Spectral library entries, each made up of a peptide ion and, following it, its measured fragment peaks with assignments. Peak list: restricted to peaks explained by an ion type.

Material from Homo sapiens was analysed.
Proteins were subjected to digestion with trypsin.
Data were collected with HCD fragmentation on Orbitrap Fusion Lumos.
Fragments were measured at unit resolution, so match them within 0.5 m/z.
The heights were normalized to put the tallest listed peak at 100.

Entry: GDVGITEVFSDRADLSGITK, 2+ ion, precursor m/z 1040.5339
(129.16 75) (y1-H2O)
(147.15 52) (y1)
(173.10 16) (b2)
(244.14 20) (a3)
(248.16 82) (y2)
(254.07 28) (b3-H2O)
(272.10 62) (b3)
(301.12 33) (a4)
(311.14 14) (b4-H2O)
(329.17 100) (b4)
(343.20 29) (y3-H2O)
(414.23 29) (a5)
(418.25 21) (y4)
(442.16 16) (b5)
(505.25 22) (y5)
(618.28 15) (y6)
(960.46 37) (y9)
(1162.46 27) (y11)
(1163.43 13) (y11 13C)
(1291.53 15) (y12-H2O)
(1309.50 56) (y12)
(1310.49 26) (y12 13C)
(1391.51 20) (y13-NH3)
(1408.59 38) (y13)
(1409.56 23) (y13 13C)
(1462.54 34) (b14)
(1537.58 25) (y14)
(1538.60 15) (y14 13C)
(1638.64 50) (y15)
(1639.68 26) (y15 13C)
Probability correct: 0.99